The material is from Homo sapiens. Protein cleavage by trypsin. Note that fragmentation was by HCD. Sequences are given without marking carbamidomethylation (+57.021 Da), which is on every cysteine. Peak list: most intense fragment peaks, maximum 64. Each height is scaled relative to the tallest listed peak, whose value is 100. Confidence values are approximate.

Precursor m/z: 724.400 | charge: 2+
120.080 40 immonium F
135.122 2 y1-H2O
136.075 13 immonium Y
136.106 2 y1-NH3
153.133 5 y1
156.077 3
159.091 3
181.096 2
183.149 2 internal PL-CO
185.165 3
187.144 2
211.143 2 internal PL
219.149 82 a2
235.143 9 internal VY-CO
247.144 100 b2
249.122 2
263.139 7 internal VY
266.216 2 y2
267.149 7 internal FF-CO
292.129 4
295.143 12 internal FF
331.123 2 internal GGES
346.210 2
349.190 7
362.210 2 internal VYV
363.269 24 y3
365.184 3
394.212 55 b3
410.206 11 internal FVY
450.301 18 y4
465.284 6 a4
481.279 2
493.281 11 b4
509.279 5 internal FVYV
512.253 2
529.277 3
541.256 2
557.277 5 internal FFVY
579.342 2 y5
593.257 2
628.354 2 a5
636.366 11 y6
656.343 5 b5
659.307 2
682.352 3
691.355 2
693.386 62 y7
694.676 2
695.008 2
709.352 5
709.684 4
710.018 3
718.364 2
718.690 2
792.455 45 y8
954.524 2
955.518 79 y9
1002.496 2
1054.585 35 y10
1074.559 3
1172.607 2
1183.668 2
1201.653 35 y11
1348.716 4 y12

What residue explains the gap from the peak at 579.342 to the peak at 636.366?
It works out to 57.024, which fits glycine (G) (residue mass 57.021).

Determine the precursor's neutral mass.
1446.785 Da, which is the difference m/z − 1.00728 multiplied by 2.

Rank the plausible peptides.
VFFVYVGGESPLK[Label:13C(6)] (high, 99%)

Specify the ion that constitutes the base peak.
Peak at m/z 247.144, assigned b2: the first 2 residues (VF), charge 1+.

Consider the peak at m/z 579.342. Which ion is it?
m/z 579.342, ion y5, the last 5 residues (ESPLK), charge 1+.